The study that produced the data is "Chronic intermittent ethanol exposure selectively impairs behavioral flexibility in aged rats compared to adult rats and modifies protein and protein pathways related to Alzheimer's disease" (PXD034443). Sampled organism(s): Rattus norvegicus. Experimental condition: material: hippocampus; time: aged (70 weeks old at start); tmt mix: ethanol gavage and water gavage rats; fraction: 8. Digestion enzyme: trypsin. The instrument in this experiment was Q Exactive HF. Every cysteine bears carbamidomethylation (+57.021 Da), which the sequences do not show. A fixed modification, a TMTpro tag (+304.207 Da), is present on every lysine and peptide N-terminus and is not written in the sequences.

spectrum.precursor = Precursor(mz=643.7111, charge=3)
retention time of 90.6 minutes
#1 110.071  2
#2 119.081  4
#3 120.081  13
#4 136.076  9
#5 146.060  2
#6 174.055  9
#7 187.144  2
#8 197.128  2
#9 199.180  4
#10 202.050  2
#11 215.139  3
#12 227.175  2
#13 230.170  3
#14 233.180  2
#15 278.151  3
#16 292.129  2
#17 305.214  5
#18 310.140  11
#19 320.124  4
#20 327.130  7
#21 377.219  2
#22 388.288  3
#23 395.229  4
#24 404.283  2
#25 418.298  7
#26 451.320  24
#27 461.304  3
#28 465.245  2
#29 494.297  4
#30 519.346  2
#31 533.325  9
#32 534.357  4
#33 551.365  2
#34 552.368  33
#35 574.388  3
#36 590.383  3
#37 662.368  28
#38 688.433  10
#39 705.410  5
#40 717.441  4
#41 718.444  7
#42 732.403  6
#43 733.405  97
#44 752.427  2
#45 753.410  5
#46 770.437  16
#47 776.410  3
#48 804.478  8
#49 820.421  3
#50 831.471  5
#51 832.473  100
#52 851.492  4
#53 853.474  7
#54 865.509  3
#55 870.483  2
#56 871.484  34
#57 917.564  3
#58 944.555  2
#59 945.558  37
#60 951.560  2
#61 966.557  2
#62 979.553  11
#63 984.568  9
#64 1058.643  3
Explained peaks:
- 187.144: internal IT-28
- 197.128: internal IT-18
- 199.180: internal LI-28
- 215.139: internal IT
- 227.175: internal LI
- 292.129: internal TW(+31.99)-28
- 305.214: whole tag
- 320.124: internal TW(+31.99)
- 418.298: b(1)
- 451.320: y(1)
- 533.325: b(2)
- 534.357: y(2)-18
- 552.368: y(2)
- 662.368: b(3)
- 705.410: a(4)
- 733.405: b(4)
- 752.427: y(3)-18
- 753.410: y(3)-17
- 770.437: y(3)
- 804.478: a(5)
- 832.473: b(5)
- 853.474: y(4)-18
- 871.484: y(4)
- 917.564: a(6)
- 945.558: b(6)
- 966.557: y(5)-18
- 984.568: y(5)
- 1058.643: b(7)
Peptide: IDEAVLITW(+31.99)TK
Conf.: fairly high, 90%
Modifications: dioxidation on W9; Chemical formula: C76[13C]14H147N15[15N]4O26; Calculated monoisotopic mass: 1928.1116 Da; Error: -0.1 ppm; Backbone bonds with an ion: 10 of 10; Protein: Hexokinase-1 (Hk1, P05708); Location: 163-173